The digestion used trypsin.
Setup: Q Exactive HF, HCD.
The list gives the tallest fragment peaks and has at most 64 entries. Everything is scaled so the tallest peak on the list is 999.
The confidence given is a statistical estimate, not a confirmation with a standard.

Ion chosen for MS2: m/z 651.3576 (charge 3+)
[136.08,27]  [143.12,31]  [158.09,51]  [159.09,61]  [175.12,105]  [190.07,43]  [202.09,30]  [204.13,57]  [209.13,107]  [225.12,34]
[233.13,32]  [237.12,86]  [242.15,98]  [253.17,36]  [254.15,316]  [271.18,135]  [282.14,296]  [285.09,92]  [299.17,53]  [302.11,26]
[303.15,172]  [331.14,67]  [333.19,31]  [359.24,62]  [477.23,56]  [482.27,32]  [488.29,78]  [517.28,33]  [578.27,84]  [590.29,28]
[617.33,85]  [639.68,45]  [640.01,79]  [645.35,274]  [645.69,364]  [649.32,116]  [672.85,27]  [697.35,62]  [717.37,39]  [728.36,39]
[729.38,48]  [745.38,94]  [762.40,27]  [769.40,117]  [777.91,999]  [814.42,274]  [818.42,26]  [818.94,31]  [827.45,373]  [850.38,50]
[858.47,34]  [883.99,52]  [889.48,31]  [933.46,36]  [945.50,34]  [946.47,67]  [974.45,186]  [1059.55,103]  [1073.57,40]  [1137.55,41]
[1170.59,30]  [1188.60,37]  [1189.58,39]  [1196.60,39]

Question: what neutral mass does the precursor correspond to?
1951.051 Da, i.e. (m/z − 1.00728) × 3.

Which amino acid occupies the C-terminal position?
It is arginine (R).

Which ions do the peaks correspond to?
| m/z | ion |
|---|---|
| 175.12 | y1 |
| 359.24 | y3 |
| 488.29 | y4 |
| 617.33 | y5 |
| 745.38 | y6 |
| 858.47 | y7 |
| 945.50 | y8 |
| 1073.57 | y9 |
| 1188.60 | y10 |
| 672.85 | y11 2+ |
| 729.38 | y12 2+ |
| 777.91 | y13 2+ |
| 827.45 | y14 2+ |
| 883.99 | y15 2+ |
| 299.17 | b2 |
| 889.48 | b15 2+ |
| 728.36 | y6-NH3 |
| 1170.59 | y10-H2O |
| 769.40 | y13-NH3 2+ |
| 818.94 | y14-NH3 2+ |
| 282.14 | b2-NH3 |
| 158.09 | a1 |
| 271.18 | a2 |
| 645.35 | precursor-H2O 3+ |
| 645.69 | precursor-NH3 3+ |
| 242.15 | int LQ |
| 482.27 | int PIRD |

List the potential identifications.
[Carbamidomethyl]-QLVPIRDQSLQEELAR (85%)

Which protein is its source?
Actinin alpha 2 (ACTN2, A0A8D1QD64), residues 616 to 631.